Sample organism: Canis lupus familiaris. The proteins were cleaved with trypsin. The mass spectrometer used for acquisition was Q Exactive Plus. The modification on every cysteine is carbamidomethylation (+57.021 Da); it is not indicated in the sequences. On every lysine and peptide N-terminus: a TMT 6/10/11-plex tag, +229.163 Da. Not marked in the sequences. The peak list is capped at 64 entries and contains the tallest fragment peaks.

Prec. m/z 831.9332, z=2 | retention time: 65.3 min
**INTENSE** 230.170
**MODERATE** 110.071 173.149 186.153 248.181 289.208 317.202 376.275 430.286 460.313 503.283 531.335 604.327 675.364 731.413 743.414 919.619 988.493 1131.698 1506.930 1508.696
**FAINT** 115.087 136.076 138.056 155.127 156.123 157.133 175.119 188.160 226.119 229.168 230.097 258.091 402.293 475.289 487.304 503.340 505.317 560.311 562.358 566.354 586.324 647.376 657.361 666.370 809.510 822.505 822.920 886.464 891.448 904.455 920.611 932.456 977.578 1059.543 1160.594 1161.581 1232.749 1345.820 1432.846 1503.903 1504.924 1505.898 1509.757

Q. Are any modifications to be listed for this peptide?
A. No, none.

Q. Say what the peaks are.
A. 376.275 -> y1 +K; 505.317 -> y2 +E; 731.413 -> y4 +PE; 891.448 -> y5 +C; 988.493 -> y6 +P; 1059.543 -> y7 +A; 1160.594 -> y8 +T; 317.202 -> b1 +S; 503.283 -> b2 +W; 604.327 -> b3 +T; 675.364 -> b4 +A; 932.456 -> b6 +PC; 487.304 -> y2-H2O; 586.324 -> b3-H2O; 657.361 -> b4-H2O; 289.208 -> a1; 475.289 -> a2; 647.376 -> a4; 904.455 -> a6; 822.920 -> p-H2O^2; 230.170 -> whole tag

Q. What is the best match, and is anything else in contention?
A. SWTAPCPEEK (0.99)
Further peaks fit a co-eluting peptide: SLTPDKWK [z=2] - 430.286 -> b2; 531.335 -> b3; 562.358 -> y2; 743.414 -> b5; 919.619 -> y3; 1131.698 -> y5; 1232.749 -> y6; 1345.820 -> y7